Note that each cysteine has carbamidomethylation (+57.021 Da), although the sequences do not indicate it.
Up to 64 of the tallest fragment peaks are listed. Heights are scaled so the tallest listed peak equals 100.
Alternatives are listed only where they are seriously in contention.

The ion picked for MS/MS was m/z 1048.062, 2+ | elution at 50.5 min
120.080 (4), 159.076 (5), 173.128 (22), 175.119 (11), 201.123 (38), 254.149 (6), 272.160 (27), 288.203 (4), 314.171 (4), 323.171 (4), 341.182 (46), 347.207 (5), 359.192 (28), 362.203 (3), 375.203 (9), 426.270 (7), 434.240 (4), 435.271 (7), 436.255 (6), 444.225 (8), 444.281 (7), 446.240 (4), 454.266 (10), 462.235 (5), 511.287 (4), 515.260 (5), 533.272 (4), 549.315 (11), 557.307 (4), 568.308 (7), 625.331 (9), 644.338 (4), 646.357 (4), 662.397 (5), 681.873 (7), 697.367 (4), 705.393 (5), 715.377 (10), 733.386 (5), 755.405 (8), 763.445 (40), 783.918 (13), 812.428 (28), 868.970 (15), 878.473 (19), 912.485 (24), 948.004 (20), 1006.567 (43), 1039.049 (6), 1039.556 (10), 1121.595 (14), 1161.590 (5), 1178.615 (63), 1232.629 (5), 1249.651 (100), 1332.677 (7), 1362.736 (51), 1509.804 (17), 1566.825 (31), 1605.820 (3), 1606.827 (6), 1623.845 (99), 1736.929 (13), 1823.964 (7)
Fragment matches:
120.08 Imm-F
159.08 internal AS
173.13 a(2)
175.12 y(1)
201.12 b(2)
254.15 b(3)-18
272.16 b(3)
288.20 y(2)
341.18 b(4)-18
359.19 b(4)
375.20 internal INF
435.27 y(3)
454.27 b(5)-18
511.29 b(6)-18
549.32 y(4)
568.31 b(7)-18
625.33 y(11)^2
662.40 y(5)
681.87 y(12)^2
705.39 a(8)
715.38 b(8)-18
733.39 b(8)
755.41 y(13)^2
763.45 y(6)
783.92 y(14)^2
812.43 y(15)^2
868.97 y(16)^2
878.47 y(7)
912.49 y(17)^2
948.00 y(18)^2
1006.57 y(8)
1039.05 parent-18^2
1039.56 parent-17^2
1121.60 y(9)
1161.59 y(10)-17
1178.62 y(10)
1232.63 y(11)-17
1249.65 y(11)
1332.68 b(14)
1362.74 y(12)
1509.80 y(13)
1566.83 y(14)
1606.83 y(15)-17
1623.85 y(15)
1736.93 y(16)
1823.96 y(17)
Best match: SLASIGGFIAGDKDTINFLR [confident, 99%]
Mods: none | Elemental formula: C94H151N25O29 | Bond coverage: 18 of 19 | Order not fixed by the main ion series: S1-L2

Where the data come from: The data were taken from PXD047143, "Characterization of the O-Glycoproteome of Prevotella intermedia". The analysed material came from Prevotella intermedia ATCC 25611 = DSM 20706. Proteolysis was carried out with trypsin. The spectra were recorded on Orbitrap Fusion Lumos.